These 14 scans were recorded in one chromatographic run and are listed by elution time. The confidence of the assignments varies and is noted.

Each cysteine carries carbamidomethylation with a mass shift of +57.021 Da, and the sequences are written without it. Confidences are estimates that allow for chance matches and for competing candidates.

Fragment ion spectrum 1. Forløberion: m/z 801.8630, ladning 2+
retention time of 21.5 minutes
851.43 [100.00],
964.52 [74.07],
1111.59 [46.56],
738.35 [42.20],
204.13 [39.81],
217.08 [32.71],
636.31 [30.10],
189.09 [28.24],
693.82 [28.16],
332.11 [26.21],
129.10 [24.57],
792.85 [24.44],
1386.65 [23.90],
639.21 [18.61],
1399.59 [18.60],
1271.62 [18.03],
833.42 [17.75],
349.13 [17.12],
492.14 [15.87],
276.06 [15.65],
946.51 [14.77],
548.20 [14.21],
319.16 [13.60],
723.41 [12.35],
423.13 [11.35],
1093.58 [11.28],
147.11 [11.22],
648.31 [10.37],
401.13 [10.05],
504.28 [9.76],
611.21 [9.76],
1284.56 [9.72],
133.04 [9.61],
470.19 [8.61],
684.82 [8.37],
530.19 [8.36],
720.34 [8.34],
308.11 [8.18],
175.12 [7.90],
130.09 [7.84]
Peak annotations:
129.10 y1-18
130.09 y1-17
133.04 C(cam) immonium
147.11 y1
189.09 a2
204.13 y2
217.08 b2
276.06 internal DC
308.11 internal CF
319.16 y3
332.11 b3
423.13 internal DCF
492.14 b4
504.28 y5
611.21 a5
636.31 y11(2+)
639.21 b5
684.82 y12-18(2+)
693.82 y12(2+)
720.34 y7-18
738.35 y7
792.85 precursor-18(2+)
833.42 y8-18
851.43 y8
946.51 y9-18
964.52 y9
1093.58 y10-18
1111.59 y10
1271.62 y11
1284.56 b11
1386.65 y12
1399.59 b12
Best match: SEDCFILD[-18.0106]HGKDGK
How sure: 85%
Close rivals: none of these 15%
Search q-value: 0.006

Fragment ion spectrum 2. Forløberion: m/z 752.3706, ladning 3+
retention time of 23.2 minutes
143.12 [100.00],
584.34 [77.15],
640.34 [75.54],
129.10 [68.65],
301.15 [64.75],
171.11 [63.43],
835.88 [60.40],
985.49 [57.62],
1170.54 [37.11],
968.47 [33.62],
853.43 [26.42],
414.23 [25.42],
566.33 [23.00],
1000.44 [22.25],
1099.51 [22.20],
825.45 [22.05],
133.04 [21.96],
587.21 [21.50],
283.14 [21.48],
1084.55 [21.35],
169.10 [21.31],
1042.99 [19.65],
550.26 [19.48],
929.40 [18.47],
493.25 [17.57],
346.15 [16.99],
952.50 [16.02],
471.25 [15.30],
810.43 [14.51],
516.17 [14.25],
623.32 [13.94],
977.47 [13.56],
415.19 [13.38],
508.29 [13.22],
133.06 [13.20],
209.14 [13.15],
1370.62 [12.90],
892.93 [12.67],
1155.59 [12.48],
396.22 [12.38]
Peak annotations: nothing assigned
Best match: no peptide assigned

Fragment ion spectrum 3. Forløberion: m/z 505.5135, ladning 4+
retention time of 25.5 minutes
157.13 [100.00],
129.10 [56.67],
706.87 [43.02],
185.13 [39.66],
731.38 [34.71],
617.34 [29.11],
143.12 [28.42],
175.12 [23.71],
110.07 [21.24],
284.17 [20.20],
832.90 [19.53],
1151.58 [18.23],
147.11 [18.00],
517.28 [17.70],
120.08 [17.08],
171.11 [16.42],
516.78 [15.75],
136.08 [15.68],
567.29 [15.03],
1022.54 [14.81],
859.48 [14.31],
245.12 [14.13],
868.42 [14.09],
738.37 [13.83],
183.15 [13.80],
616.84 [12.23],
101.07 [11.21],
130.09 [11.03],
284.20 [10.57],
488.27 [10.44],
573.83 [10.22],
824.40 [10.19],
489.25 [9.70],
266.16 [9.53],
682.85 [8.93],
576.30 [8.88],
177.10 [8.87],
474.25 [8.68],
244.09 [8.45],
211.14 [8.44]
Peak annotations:
101.07 Q immonium
110.07 H immonium
129.10 y1-18
130.09 y1-17
136.08 Y immonium
143.12 internal VA-28
147.11 y1
157.13 a2
171.11 internal VA
185.13 b2
244.09 internal DQ
266.16 y2-18
284.17 y2
284.20 b3
474.25 y3
567.29 y9-18(2+)
576.30 y9(2+)
682.85 y11(2+)
731.38 y6
738.37 y12-17(2+)
832.90 y14(2+)
859.48 y7
1022.54 y8
1151.58 y9
Best match: AIVAGDQNVEYKGTVW[+3.9949]HK
How sure: 90%
Close rivals: none in contention
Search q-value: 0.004

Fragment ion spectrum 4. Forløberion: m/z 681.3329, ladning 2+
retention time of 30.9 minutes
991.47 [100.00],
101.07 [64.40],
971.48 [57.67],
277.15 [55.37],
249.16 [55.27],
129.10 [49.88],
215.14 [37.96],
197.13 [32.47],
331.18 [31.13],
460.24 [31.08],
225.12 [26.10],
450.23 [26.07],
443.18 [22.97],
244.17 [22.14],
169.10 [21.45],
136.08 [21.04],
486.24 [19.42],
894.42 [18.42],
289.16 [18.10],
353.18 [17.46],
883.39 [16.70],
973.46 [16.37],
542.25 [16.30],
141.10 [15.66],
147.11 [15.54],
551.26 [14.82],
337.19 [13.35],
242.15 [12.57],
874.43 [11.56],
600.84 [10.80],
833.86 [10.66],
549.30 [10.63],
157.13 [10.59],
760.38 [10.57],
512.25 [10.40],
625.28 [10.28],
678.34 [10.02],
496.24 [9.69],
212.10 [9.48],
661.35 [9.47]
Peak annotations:
101.07 Q immonium
129.10 y1-18
147.11 y1
215.14 a2
225.12 b2-18
331.18 y2-18
353.18 b3-18
443.18 internal PSEE
450.23 y3
496.24 y8(2+)
542.25 internal PSEEV
549.30 y4
551.26 y9-18(2+)
678.34 y5
894.42 y7
973.46 y8-18
991.47 y8
Best match: ELQPSEEVTW[+15.9949]K
How sure: 75%
Close rivals: none of these 25%

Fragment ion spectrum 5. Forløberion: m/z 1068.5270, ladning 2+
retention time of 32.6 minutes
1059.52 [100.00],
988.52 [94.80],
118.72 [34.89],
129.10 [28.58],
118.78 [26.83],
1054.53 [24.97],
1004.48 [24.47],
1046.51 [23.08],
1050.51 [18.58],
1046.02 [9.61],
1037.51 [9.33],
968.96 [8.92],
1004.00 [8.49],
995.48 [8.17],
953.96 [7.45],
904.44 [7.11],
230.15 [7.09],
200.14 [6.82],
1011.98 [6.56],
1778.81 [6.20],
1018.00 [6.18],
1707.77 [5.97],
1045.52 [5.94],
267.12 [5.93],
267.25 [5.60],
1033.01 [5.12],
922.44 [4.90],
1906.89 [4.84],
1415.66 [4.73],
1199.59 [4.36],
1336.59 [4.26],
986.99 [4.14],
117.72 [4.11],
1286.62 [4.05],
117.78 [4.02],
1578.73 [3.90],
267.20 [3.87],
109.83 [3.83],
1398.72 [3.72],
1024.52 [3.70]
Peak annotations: nothing assigned
Best match: unknown

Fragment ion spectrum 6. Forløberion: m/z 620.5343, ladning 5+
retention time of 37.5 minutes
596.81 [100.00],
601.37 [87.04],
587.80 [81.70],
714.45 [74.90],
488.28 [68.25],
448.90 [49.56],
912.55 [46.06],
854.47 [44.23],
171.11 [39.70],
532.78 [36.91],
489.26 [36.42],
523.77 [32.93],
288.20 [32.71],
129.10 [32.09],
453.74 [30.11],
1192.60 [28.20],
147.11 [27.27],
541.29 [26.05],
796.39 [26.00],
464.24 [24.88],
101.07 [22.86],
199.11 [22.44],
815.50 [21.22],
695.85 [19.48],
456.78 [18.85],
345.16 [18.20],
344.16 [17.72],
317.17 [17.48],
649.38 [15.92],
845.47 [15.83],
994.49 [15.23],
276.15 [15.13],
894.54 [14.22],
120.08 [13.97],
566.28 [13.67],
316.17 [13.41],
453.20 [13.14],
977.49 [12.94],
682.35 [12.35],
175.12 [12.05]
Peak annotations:
101.07 Q immonium
171.11 internal PT-28
175.12 y1
199.11 internal PT
288.20 y2
453.74 b7(2+)
456.78 y8(2+)
464.24 b12(3+)
488.28 y4
489.26 b8(2+)
523.77 b9-18(2+)
532.78 b9(2+)
587.80 b10-18(2+)
596.81 b10(2+)
601.37 y5
649.38 b5
682.35 internal PEKAQQ
695.85 b12(2+)
714.45 y6
815.50 y7
845.47 y15-18(2+)
854.47 y15(2+)
894.54 y8-18
912.55 y8
1192.60 b10
Best match: LRLEHEQASQPTPEKAQQNPTLLAELR as its M+1 isotope
How sure: 99%
Close rivals: none in contention
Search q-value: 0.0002

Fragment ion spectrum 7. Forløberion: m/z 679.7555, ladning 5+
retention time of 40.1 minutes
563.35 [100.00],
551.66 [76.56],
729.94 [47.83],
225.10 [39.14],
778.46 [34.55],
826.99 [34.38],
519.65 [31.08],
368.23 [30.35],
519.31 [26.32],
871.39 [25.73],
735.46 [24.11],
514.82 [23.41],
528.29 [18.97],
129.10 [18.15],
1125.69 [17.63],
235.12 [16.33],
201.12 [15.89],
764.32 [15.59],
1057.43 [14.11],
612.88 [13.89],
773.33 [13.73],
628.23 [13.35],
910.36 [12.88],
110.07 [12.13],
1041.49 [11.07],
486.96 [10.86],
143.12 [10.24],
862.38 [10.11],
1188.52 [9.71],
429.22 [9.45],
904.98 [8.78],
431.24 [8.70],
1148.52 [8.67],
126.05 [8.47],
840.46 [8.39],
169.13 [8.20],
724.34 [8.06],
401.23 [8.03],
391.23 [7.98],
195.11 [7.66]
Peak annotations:
110.07 H immonium
195.11 internal PP
225.10 b2
235.12 internal PH
368.23 y6(2+)
391.23 internal PVPP
429.22 internal PPPH
431.24 internal PPHV
486.96 y13(3+)
514.82 y9(2+)
519.31 y14(3+)
519.65 y14(3+) iso1
528.29 internal PPPHV
551.66 y15(3+)
563.35 y10(2+)
612.88 y11(2+)
628.23 b6
729.94 y13(2+)
735.46 y6
764.32 b15-18(2+)
773.33 b15(2+)
778.46 y14(2+)
826.99 y15(2+)
862.38 b17-18(2+)
871.39 b17(2+)
910.36 b9
1057.43 b10
1125.69 y10
Best match: SHSDNSPNAFKDASSPVPPPHVPPPVPPLRPR as its M+1 isotope
How sure: 90%
Close rivals: none in contention
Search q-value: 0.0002

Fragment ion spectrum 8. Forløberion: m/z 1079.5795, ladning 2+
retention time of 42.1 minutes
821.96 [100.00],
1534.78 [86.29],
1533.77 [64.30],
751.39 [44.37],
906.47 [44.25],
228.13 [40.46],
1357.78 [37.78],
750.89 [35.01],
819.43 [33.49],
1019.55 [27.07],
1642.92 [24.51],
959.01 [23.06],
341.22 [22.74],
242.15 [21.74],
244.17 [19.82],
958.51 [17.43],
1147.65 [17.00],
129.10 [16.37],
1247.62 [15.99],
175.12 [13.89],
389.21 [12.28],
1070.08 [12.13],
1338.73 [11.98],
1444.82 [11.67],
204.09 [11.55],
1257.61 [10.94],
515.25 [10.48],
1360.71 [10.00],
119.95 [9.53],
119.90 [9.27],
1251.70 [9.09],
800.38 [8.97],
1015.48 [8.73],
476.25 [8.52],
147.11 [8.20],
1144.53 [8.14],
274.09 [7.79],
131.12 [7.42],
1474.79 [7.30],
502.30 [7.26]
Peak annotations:
175.12 y1
242.15 b2
515.25 b5
800.38 b8
819.43 y7
821.96 y15(2+)
906.47 y8
958.51 y18(2+)
959.01 y18(2+) iso1
1019.55 y9
1070.08 precursor-18(2+)
1147.65 y10
1251.70 b12
1338.73 b13
1357.78 y12
1444.82 y13
1642.92 y15
Best match: LQTGDPTSPIKLSPTSPVYR as its M+1 isotope
How sure: 90%
Close rivals: none in contention
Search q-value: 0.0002

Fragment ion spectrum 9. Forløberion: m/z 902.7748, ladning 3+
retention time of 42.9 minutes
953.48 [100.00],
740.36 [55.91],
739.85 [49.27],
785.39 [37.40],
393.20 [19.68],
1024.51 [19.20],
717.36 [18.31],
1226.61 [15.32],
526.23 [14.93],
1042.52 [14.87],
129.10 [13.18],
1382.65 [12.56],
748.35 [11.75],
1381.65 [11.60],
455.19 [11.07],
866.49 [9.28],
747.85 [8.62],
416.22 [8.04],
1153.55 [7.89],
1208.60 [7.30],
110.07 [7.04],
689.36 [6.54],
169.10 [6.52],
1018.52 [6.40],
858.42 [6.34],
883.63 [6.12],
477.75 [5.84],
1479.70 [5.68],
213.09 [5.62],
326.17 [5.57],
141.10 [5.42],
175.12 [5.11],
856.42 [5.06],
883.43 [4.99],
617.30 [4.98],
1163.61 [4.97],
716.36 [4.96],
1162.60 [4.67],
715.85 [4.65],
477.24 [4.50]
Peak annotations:
141.10 internal AP-28
169.10 internal AP
175.12 y1
213.09 internal PD
326.17 internal PDL
393.20 y8(2+)
416.22 y4
455.19 internal PPME
477.24 y10(2+)
477.75 y10(2+) iso1
526.23 internal PPMEA
617.30 y6
689.36 a7
717.36 b7
739.85 y15(2+)
740.36 y15(2+) iso1
785.39 y8
856.42 y9
953.48 y10
1024.51 y11
1042.52 b10
1153.55 y12
1208.60 b12-18
1226.61 b12
1381.65 y14
1382.65 y14 iso1
Best match: AKAAEM[+15.9949]VPDLPSPPMEAPAPASNPSGR as its M+2 isotope
How sure: 90%
Close rivals: none in contention
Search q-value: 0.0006

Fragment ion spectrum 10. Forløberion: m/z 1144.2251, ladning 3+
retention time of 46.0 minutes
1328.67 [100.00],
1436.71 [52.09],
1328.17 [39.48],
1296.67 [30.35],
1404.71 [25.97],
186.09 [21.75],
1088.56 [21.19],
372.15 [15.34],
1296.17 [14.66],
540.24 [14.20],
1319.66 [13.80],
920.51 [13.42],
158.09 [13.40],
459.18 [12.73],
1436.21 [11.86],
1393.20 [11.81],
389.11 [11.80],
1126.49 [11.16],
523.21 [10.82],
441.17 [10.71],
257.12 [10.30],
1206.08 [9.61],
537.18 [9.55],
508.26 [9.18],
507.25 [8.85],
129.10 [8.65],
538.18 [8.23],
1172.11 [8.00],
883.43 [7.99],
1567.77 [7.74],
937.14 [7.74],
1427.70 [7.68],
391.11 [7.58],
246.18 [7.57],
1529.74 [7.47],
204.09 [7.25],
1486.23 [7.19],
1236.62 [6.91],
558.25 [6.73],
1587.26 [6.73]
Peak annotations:
129.10 y1-18
158.09 a2
186.09 b2
246.18 y2
257.12 b3
372.15 b4
441.17 b5-18
459.18 b5
540.24 b6-18
558.25 b6
1088.56 y9
1296.17 y24-64(2+)
1296.67 y24-64(2+) iso1
1319.66 y24-17(2+)
1328.17 y24(2+)
1328.67 y24(2+) iso1
1427.70 y26-17(2+)
1436.21 y26(2+)
1436.71 y26(2+) iso1
Best match: NAADSVSEPSESTGPIIVKDDVEPPRVMM[+15.9949]DVK as its M+2 isotope
How sure: 45%
Close rivals: NAADSVSEPSESTGPIIVKDDVEPPRVM[+15.9949]MDVK as its M+2 isotope 40%; none of these 15%

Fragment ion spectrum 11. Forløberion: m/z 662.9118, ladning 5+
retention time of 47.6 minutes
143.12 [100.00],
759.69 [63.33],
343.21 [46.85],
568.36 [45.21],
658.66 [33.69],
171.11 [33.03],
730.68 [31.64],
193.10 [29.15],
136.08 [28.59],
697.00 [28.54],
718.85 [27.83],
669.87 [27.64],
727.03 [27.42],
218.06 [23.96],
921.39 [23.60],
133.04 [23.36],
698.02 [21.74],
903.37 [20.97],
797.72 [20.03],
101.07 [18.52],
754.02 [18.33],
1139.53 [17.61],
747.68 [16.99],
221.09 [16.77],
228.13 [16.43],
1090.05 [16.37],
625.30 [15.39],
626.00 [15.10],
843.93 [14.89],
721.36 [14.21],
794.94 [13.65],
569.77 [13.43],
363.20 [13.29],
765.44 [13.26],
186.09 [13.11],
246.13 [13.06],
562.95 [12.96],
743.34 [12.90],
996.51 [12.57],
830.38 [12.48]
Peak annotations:
101.07 Q immonium
133.04 C(cam) immonium
136.08 Y immonium
143.12 a2
171.11 b2
186.09 internal GQ
193.10 internal GY-28
218.06 internal GC
221.09 internal GY
228.13 b3
343.21 y3
562.95 y14(3+)
568.36 y5
569.77 y9(2+)
658.66 y17(3+)
669.87 y12-98(2+)
697.00 y18(3+)
718.85 y12(2+)
730.68 y19(3+)
743.34 b9-18
759.69 y20(3+)
765.44 y7-98
794.94 y14-98(2+)
843.93 y14(2+)
903.37 b10-18
921.39 b10
1090.05 y20-98(2+)
Best match: GIGYGQGAGCLSTDTGEHLGLQFQQS[+79.9663]PKPAR
How sure: 85%
Close rivals: none of these 15%
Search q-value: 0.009

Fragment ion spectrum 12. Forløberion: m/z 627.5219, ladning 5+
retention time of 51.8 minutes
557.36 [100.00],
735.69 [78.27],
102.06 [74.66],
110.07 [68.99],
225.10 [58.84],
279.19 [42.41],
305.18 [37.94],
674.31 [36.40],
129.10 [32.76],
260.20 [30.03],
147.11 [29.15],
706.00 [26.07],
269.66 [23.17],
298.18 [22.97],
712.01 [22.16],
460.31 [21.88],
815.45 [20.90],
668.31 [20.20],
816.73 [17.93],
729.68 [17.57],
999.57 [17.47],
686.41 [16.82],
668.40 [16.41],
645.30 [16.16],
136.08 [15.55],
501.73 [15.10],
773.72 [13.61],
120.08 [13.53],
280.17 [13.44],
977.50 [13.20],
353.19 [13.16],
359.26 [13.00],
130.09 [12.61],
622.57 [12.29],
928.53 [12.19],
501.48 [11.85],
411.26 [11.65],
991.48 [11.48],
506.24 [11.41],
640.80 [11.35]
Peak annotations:
102.06 E immonium
110.07 H immonium
129.10 y1-18
130.09 y1-17
136.08 Y immonium
147.11 y1
225.10 b2
260.20 y2
279.19 y5(2+)
280.17 internal PTV-18
298.18 internal PTV
353.19 b3
359.26 y3
411.26 internal PTVI
460.31 y4
557.36 y5
640.80 b11(2+)
645.30 b17(3+)
668.40 y6-18
674.31 b18(3+)
686.41 y6
712.01 b19(3+)
735.69 b20(3+)
815.45 y7
928.53 y8
999.57 y9
Best match: SHKNVADDYIHTAACLHSLALEEPTVIK as its M+1 isotope
How sure: 99%
Close rivals: none in contention
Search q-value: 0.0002

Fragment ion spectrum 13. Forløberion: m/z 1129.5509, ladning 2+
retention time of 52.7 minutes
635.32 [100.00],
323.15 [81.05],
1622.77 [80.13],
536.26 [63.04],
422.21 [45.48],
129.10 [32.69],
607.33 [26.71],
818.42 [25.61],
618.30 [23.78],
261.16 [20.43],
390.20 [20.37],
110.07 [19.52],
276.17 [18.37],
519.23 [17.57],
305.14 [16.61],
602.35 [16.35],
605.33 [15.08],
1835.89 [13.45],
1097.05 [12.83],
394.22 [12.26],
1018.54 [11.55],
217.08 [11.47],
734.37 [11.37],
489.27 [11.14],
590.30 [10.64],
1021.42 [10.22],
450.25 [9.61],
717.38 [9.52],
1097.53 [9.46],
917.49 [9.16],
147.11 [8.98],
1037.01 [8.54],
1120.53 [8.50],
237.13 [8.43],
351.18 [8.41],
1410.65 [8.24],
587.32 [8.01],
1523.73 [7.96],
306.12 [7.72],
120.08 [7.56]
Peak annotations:
110.07 H immonium
120.08 F immonium
129.10 y1-18
147.11 y1
217.08 internal TD
237.13 internal HV
261.16 y3
305.14 b3-18
306.12 b3-17
323.15 b3
351.18 internal NHV
390.20 y4
394.22 a4
422.21 b4
450.25 internal HVNV
489.27 y5
519.23 b5-17
536.26 b5
602.35 y6
607.33 a6
618.30 b6-17
635.32 b6
717.38 y7
818.42 y8
917.49 y9
1018.54 y10
1120.53 precursor-17(2+)
1622.77 y15
1835.89 y17
Best match: ANHVNVPECAFTVTDLVEGGK as its M+1 isotope
How sure: 99%
Close rivals: none in contention
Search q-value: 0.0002

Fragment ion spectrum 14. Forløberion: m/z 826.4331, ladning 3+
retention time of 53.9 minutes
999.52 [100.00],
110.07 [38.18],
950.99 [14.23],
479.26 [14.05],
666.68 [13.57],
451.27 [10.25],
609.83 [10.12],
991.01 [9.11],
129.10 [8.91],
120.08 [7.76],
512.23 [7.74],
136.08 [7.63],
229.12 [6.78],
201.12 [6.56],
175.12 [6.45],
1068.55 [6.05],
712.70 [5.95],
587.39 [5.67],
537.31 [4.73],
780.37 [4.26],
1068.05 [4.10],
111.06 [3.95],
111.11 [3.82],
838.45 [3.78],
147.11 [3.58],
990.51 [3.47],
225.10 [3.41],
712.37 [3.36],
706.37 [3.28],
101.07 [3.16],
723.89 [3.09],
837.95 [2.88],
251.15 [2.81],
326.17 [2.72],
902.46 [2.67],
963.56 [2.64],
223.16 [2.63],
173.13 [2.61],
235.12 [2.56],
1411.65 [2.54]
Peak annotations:
110.07 H immonium
175.12 y1
201.12 a2
223.16 internal LH-28
229.12 b2
235.12 internal HP
251.15 internal LH
326.17 internal PEV
451.27 a4
479.26 b4
587.39 y5
609.83 y10(2+)
712.37 y18(3+)
712.70 y18(3+) iso1
723.89 y12(2+)
837.95 y14(2+)
838.45 y14(2+) iso1
902.46 y15(2+)
950.99 y16(2+)
990.51 y17-18(2+)
991.01 y17-17(2+)
999.52 y17(2+)
1068.05 y18(2+)
1068.55 y18(2+) iso1
Best match: DILHPPEVELDVTCRDVITVR as its M+1 isotope
How sure: 99%
Close rivals: none in contention
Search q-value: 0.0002

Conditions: The sample originates from Homo sapiens. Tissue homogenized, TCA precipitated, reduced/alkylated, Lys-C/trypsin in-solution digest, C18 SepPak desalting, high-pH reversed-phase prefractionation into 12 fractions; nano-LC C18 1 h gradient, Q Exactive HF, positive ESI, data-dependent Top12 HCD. Sample conditions: material: right atrium biopsy; clinical group: mitral valve regurgitation; fraction: 3. Enzyme used for proteolysis: trypsin. Fragmentation by HCD.